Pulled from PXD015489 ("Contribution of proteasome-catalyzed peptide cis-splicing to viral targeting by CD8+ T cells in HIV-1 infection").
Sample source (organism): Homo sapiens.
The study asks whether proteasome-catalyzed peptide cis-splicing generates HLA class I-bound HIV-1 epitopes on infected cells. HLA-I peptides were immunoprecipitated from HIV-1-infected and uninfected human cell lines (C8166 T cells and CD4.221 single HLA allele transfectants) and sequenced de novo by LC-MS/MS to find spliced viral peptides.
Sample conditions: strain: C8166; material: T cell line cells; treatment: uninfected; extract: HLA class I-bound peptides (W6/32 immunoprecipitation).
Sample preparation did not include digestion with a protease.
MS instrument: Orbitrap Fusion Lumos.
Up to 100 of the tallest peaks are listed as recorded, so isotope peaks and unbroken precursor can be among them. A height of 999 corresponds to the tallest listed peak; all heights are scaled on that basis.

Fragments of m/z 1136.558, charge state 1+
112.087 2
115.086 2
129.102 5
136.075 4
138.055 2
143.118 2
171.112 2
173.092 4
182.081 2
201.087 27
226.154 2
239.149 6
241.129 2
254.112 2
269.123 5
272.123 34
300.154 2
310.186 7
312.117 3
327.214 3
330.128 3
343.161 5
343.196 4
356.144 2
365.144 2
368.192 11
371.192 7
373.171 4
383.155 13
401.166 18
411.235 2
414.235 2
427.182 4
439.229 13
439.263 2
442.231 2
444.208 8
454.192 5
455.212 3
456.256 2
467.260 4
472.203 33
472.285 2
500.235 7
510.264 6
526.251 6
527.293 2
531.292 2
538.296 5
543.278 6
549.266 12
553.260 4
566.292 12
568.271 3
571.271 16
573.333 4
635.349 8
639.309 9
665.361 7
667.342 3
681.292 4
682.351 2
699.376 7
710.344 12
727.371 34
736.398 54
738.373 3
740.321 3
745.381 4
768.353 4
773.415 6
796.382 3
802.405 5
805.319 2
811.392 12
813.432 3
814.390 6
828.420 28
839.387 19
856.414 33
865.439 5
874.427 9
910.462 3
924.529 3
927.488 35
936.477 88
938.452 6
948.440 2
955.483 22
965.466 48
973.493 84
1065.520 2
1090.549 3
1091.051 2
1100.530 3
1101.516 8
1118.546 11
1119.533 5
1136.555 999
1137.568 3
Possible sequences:
- AEAEAVREVY - 99%
PTMs: none | Formula: C49H77N13O18 | Calculated monoisotopic mass: 1135.5510 Da | Intensity explained: 80% | Backbone bonds with an ion: 9 of 9 | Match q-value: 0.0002 | Protein's organism: Homo sapiens | Measured neutral mass: 1135.551 Da
Ions assigned: imm(R-NH3) (112.087), imm(Y) (136.075), int. AV-CO (143.118), int. AV (171.112), a(2) (173.092), y(1) (182.081), b(2) (201.087), b(3) (272.123), int. EAV (300.154), int. EAE-H2O (312.117), int. AVR (327.214), int. EAE (330.128), int. AEAV (371.192), a(4) (373.171), b(4) (401.166), a(5) (444.208), b(5)-H2O (454.192), int. EAVR (456.256), b(5) (472.203), a(6) (543.278), b(6)-H2O (553.260), y(4) (566.292), b(6) (571.271), y(5) (665.361), a(7) (699.376), b(7)-NH3 (710.344), b(7) (727.371), y(6) (736.398), a(8) (828.420), b(8)-NH3 (839.387), b(8) (856.414), y(7) (865.439), a(9) (927.488), y(8) (936.477), b(9)-NH3 (938.452), b(9) (955.483), y(9) (1065.520), p-H2O (1118.546), p-NH3 (1119.533), p (1136.555), p isotope (1137.568)